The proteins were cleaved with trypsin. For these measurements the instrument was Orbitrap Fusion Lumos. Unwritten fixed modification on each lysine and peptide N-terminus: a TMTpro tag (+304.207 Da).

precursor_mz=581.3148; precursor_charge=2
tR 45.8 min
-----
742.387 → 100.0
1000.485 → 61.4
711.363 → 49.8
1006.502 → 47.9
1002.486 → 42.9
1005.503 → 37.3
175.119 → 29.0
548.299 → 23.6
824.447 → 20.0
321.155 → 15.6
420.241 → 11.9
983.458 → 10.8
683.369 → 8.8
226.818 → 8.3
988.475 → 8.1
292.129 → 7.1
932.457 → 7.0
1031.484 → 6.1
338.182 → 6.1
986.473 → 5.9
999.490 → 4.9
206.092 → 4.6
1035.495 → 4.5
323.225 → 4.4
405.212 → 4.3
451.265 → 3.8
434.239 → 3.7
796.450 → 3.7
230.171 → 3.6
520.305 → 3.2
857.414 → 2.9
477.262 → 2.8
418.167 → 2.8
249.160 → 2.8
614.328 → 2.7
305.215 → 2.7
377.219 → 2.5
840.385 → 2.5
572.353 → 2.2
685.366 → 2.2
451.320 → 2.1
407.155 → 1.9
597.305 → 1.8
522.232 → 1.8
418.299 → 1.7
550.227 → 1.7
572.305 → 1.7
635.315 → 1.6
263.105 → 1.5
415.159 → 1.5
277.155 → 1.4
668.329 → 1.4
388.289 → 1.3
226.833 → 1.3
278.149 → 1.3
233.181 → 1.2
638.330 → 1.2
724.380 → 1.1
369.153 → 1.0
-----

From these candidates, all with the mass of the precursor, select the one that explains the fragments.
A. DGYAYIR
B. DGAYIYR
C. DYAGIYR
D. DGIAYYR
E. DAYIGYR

B
Per candidate, the matched b and y ions number 7 for A, 11 for B, 7 for C, 7 for D and 5 for E.

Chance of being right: 0.99
Ions assigned: y1 = 175.119, y2 = 338.182, y3 = 451.265, y4 = 614.328, y5 = 685.366, y6 = 742.387, b1 = 420.241, b2 = 477.262, b3 = 548.299, b4 = 711.363, b5 = 824.447, y2-NH3 = 321.155, y3-NH3 = 434.239, y4-NH3 = 597.305, a3 = 520.305, a4 = 683.369, a5 = 796.450, precursor-H2O++ = 572.305, int YI-CO = 249.160, int YI = 277.155, int GAY = 292.129, int GAYI = 405.212, cleaved tag = 305.215